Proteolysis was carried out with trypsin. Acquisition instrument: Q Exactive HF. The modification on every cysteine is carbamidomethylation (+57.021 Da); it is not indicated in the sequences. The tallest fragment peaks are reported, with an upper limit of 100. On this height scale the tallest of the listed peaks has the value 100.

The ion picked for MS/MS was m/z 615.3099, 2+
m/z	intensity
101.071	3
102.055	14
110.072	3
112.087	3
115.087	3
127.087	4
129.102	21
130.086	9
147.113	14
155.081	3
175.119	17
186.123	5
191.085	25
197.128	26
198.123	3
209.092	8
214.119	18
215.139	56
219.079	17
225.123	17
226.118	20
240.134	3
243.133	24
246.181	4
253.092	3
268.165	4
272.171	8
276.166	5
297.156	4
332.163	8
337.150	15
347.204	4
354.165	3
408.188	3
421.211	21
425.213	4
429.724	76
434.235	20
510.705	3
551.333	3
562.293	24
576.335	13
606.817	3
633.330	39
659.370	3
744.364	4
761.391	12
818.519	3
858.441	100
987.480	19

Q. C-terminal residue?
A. Arginine [R].

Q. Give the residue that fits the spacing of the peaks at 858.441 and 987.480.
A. The residue matching the gap of 129.039 is glutamate (E), residue mass 129.043.

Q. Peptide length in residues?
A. It contains 11 residues.

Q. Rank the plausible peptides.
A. EIEPQAQSATR
Conf.: 0.99

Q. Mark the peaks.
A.
101.071	Imm-Q
102.055	a1
112.087	Imm-R-NH3
175.119	y1
198.123	internal PQ-CO
215.139	a2
225.123	b2-H2O
226.118	internal PQ
243.133	b2
276.166	y2
297.156	internal PQA
347.204	y3
354.165	b3-H2O
421.211	y8-NH3++
425.213	internal PQAQ
429.724	y8++
434.235	y4
562.293	y5
633.330	y6
744.364	y7-NH3
761.391	y7
858.441	y8
987.480	y9

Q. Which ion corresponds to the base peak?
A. The peak at m/z 858.441 belongs to y8, i.e. the last 8 residues (PQAQSATR), charge 1+.

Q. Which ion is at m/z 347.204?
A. m/z 347.204 is due to y3, that is, the last 3 residues (ATR), charge 1+.

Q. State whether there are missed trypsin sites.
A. No missed sites.

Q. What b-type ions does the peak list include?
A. b2.